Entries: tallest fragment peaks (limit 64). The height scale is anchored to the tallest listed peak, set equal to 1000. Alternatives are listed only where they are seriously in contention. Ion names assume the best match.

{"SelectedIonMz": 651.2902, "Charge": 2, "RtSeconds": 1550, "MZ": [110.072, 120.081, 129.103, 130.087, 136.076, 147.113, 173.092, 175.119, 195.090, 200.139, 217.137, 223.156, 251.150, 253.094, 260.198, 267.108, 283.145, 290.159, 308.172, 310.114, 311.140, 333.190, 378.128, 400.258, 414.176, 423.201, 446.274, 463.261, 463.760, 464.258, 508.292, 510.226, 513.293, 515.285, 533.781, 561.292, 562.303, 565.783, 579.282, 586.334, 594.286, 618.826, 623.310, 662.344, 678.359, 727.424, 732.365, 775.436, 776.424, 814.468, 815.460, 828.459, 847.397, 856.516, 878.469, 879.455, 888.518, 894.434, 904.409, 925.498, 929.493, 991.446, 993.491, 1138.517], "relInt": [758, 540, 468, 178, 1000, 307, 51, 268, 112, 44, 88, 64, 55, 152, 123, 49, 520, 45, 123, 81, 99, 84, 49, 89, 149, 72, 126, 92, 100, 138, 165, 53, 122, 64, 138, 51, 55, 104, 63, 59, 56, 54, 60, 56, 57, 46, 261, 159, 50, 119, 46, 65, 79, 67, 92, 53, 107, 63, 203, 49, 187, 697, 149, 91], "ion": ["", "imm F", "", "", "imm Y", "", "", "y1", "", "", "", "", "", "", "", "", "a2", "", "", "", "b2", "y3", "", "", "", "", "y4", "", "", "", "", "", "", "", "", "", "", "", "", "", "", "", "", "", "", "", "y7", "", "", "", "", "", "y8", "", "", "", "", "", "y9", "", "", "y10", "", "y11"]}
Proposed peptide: YFSGDGNDIASR, probability 99%
Molecular formula: C55H80N16O21
Monoisotopic mass: 1300.5684 Da
Error: -2.0 ppm
Matched intensity: 41%
Cleavages seen: 8 of 11
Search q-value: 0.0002
Precursor neutral mass: 1300.566 Da

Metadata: The sample was digested using trypsin. Method used for fragmentation: HCD.